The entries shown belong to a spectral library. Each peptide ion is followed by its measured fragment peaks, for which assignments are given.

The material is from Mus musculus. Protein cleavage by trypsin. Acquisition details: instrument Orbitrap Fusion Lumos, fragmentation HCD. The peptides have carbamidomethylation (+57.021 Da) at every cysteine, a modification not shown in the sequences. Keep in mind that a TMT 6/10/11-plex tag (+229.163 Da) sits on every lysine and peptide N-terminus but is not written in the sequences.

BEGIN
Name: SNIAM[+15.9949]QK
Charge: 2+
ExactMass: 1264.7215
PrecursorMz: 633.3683
178.201 : 0.022
230.170 : 0.125 cleaved tag
273.213 : 0.010
289.207 : 0.015 a1+
317.202 : 0.027 b1+
376.276 : 0.067 y1+
403.250 : 0.019 a2+
431.245 : 0.056 b2+
487.308 : 0.011 y2-NH3+
504.335 : 0.037 y2+
516.334 : 0.084 a3+
536.848 : 0.021
544.330 : 0.053 b3+
558.843 : 0.089
565.851 : 0.011
587.372 : 0.066 a4+
592.365 : 0.024
592.856 : 0.032
601.369 : 1.000 parent-CH4SO++
615.366 : 0.085 b4+
616.350 : 0.036
625.857 : 0.036
658.409 : 0.077 y4-CH4SO+
698.403 : 0.030 b5-CH4SO+
722.408 : 0.010 y4+
771.492 : 0.024 y5-CH4SO+
772.451 : 0.018
826.461 : 0.023 b6-CH4SO+
844.472 : 0.025
885.535 : 0.034 y6-CH4SO+
972.566 : 0.048
1026.580 : 0.011
1029.592 : 0.011
1043.603 : 0.075
1044.601 : 0.119
1047.610 : 0.115
1107.602 : 0.012
1108.599 : 0.024
1111.610 : 0.023
END
Confidence: 99%

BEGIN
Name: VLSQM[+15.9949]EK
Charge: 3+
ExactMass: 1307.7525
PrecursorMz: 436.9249
120.081 : 0.109
133.061 : 0.053
136.076 : 0.074
167.082 : 0.085
175.119 : 0.073
178.199 : 0.060
178.205 : 0.071
195.076 : 0.133
230.170 : 0.791 cleaved tag
242.178 : 0.111
264.689 : 0.101
274.187 : 0.120
276.671 : 0.058
294.682 : 0.057
301.244 : 0.385 a1+
328.255 : 0.070
329.239 : 1.000 b1+
341.192 : 0.084
370.729 : 0.051
376.276 : 0.935 y1+
414.328 : 0.109 a2+
442.323 : 0.801 b2+
487.272 : 0.113
487.308 : 0.379 y2-H2O+
501.360 : 0.103 a3+
505.318 : 0.698 y2+
511.344 : 0.479 b3-H2O+
513.334 : 0.052
515.302 : 0.188
528.371 : 0.140
529.355 : 0.534 b3+
546.381 : 0.241
588.355 : 0.248 y3-CH4SO+
629.418 : 0.121 a4+
634.340 : 0.071 y3-H2O+
639.357 : 0.060
639.402 : 0.104 b4-H2O+
652.354 : 0.068 y3+
657.413 : 0.281 b4+
699.387 : 0.083
END
Confidence: 99%

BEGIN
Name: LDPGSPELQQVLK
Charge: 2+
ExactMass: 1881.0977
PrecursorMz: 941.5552
178.203 : 0.067
227.103 : 0.053 int PE
230.170 : 0.409 cleaved tag
315.260 : 0.110 a1+
340.187 : 0.044 int PEL
343.255 : 0.155 b1+
376.276 : 0.242 y1+
386.297 : 0.060
458.282 : 1.000 b2+
468.246 : 0.042 int PELQ
489.360 : 0.204 y2+
588.429 : 0.126 y3+
596.305 : 0.037 int PELQQ
612.356 : 0.058 b4+
671.393 : 0.096 a5+
681.377 : 0.064 b5-H2O+
695.373 : 0.036 int PELQQV
699.388 : 0.182 b5+
716.487 : 0.124 y4+
827.520 : 0.046 y5-NH3+
837.410 : 0.044
844.546 : 0.107 y5+
897.489 : 0.041 a7+
925.483 : 0.177 b7+
932.552 : 0.036 parent-H2O++
936.479 : 0.045
957.630 : 0.094 y6+
1038.567 : 0.101 b8+
1166.626 : 0.094 b9+
1183.726 : 0.211 y8+
1267.702 : 0.036
1270.745 : 0.042
1294.684 : 0.115 b10+
1327.779 : 0.042 y10+
1393.753 : 0.065 b11+
1424.832 : 0.416 y11+
1506.837 : 0.039 b12+
1539.858 : 0.048 y12+
1724.977 : 0.062
1727.987 : 0.073
END
Confidence: 99%